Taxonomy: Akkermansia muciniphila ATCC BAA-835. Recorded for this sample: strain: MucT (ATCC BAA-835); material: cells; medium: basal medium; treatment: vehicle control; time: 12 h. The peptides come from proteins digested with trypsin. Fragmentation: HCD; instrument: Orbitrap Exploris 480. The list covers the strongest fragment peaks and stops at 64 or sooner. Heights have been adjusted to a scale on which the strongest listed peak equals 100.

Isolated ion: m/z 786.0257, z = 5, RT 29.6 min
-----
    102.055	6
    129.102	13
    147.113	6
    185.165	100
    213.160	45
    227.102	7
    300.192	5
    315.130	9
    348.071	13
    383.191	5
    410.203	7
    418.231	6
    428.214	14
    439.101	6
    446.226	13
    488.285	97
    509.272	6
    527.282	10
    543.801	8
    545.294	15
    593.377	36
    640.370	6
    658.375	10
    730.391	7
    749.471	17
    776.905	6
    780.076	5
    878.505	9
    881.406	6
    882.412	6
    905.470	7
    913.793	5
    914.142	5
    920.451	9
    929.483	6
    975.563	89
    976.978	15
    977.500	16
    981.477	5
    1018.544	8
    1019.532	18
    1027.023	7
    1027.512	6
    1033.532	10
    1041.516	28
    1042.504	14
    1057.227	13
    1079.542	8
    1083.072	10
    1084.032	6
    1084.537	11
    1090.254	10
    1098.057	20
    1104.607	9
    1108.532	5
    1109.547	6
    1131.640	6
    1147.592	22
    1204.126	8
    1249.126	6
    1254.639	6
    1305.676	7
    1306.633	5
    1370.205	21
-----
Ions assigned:
147.113 → y1
593.377 → y5
749.471 → y7
878.505 → y8
975.563 → y9
488.285 → y9++
1104.607 → y10
1019.532 → y28+++
1057.227 → y29+++
1090.254 → y30+++
213.160 → b2
300.192 → b3
545.294 → b6
658.375 → b7
129.102 → y1-H2O
543.801 → y10-H2O++
527.282 → b6-H2O
640.370 → b7-H2O
185.165 → a2
227.102 → int(EP)
383.191 → int(PEGV)
102.055 → imm E
ID: LVSGSTLVIPARPGDKFEPEKSAAEELEPEGVPHIVK (90%)
Modified residues: none
Error: +2.1 ppm
Backbone bonds with an ion: 12 of 36
Source protein: Peptidoglycan-binding LysM (Amuc_0657, B2UPV9)
Residues: 186-222
Order taken from the database: L1-V2, G4-T6, P10-L27, G31-V32, P33-V36